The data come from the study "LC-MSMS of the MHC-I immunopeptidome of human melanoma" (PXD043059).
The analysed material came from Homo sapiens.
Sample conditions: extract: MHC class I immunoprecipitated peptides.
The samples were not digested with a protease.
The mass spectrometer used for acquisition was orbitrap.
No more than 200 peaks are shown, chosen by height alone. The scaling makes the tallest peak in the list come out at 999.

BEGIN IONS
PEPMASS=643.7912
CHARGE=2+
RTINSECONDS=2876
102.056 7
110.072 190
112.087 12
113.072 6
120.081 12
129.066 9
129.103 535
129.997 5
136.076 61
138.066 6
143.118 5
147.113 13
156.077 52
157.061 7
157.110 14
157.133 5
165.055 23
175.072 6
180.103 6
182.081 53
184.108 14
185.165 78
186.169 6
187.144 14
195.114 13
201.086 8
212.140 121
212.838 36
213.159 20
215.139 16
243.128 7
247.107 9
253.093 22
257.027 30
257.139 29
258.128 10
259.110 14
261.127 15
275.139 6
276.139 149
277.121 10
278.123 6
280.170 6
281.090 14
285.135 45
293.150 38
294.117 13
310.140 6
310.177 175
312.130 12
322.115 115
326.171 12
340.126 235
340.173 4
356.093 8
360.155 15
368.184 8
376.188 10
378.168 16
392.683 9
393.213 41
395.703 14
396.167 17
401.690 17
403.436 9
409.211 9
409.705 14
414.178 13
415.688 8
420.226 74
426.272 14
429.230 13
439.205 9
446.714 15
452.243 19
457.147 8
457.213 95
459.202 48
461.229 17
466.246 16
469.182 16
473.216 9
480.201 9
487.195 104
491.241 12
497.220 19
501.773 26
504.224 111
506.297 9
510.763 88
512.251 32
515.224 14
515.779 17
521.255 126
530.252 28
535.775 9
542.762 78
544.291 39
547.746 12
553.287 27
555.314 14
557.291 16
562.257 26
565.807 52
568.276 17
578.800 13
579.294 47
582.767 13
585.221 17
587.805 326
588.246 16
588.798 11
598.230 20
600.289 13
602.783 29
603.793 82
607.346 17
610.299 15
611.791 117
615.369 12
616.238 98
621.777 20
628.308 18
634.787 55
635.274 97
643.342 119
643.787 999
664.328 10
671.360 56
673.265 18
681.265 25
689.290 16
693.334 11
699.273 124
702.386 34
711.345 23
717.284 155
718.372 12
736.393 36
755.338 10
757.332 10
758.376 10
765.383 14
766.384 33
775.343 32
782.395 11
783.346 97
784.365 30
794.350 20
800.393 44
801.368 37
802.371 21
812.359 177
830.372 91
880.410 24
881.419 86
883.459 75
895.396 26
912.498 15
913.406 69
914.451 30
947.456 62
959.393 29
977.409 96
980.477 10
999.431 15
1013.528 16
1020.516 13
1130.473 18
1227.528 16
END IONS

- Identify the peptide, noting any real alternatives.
  SDHFETIM[Oxidation]KY
Confidence: 0.99

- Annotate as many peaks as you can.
  immonium E	102.056
immonium H	110.072
immonium F	120.081
immonium Y	136.076
a2	175.072
y1	182.081
y2-17	293.150
y2	310.177
a3	312.130
b3-18	322.115
b3	340.126
internal-FET-18	360.155
internal-FET	378.168
y3-64	393.213
internal-HFE-18	396.167
internal-HFE	414.178
b7^2	415.688
y3-18	439.205
y3	457.213
a4	459.202
b4-18	469.182
b8-18^2	480.201
b4	487.195
y4-64	506.297
y8-64^2	510.763
internal-HFET	515.224
y8^2	542.762
a5	588.246
b5-18	598.230
y5-64	607.346
precursor-64^2	611.791
b5	616.238
precursor-18^2	634.787
precursor-17^2	635.274
precursor^2	643.787
a6	689.290
b6-18	699.273
b6	717.284
y6-64	736.393
y6	800.393
a7	802.371
b7-18	812.359
b7	830.372
y7-64	883.459
b8-64	913.406
y7	947.456
b8-18	959.393
b8	977.409
y8-64	1020.516

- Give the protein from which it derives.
  Bifunctional glutamate/proline--tRNA ligase (EPRS1, P07814), residues 270 to 279.

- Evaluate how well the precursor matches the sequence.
  With a calculated m/z of 643.7897, the error comes to +2.3 ppm.